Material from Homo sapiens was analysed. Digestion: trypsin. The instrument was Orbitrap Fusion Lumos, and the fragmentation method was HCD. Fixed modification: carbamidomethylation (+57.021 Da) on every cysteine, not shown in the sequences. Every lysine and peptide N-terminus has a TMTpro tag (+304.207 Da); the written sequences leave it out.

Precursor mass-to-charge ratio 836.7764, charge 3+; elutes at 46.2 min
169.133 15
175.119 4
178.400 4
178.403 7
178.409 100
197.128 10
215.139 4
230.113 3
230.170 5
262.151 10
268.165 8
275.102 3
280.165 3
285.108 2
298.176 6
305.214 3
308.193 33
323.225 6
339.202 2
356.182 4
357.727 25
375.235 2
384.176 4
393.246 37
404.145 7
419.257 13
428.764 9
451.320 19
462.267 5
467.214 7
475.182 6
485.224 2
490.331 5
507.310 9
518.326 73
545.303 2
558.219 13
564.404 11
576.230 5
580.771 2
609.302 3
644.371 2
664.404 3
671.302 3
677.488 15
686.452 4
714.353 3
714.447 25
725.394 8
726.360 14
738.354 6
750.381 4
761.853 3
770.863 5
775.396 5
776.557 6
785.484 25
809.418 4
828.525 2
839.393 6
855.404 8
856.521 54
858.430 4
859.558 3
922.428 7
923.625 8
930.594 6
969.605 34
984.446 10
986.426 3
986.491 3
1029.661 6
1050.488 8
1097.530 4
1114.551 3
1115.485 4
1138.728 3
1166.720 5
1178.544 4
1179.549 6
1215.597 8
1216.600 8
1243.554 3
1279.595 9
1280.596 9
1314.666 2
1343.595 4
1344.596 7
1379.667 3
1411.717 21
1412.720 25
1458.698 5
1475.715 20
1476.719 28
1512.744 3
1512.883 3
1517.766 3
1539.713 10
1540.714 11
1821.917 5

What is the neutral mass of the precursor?
The m/z less the proton mass (1.00728), all multiplied by 3, is 2507.307 Da.

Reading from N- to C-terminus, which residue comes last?
Residue: arginine (R).

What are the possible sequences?
NVPVAALPVTQQM[Oxidation]TEM[Oxidation]SISR
P(correct): 0.99

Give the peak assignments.
175.119 [y1], 262.151 [y2], 268.165 [PVA internal], 280.165 [PVT-H2O internal], 298.176 [PVT internal], 305.214 [tag ion], 339.202 [PVAA internal], 375.235 [y3], 419.257 [b1], 462.267 [y4], 490.331 [a2], 518.326 [b2], 545.303 [y5-CH4SO], 609.302 [y5], 686.452 [a4], 714.447 [b4], 761.853 [y13-NH3^2+], 775.396 [y7-CH4SO], 785.484 [b5], 828.525 [a6], 839.393 [y7], 856.521 [b6], 922.428 [y8-CH4SO], 969.605 [b7], 986.426 [y8], 1050.488 [y9-CH4SO], 1178.544 [y10-CH4SO], 1179.549 [y10-CH4SO isotope], 1279.595 [y11-CH4SO], 1280.596 [y11-CH4SO isotope], 1343.595 [y11], 1344.596 [y11 isotope], 1475.715 [y13-CH4SO], 1476.719 [y13-CH4SO isotope], 1539.713 [y13], 1540.714 [y13 isotope]

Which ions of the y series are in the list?
y1, y2, y3, y4, y5, y7, y8, y11 and y13.

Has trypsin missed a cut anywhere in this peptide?
No site was missed.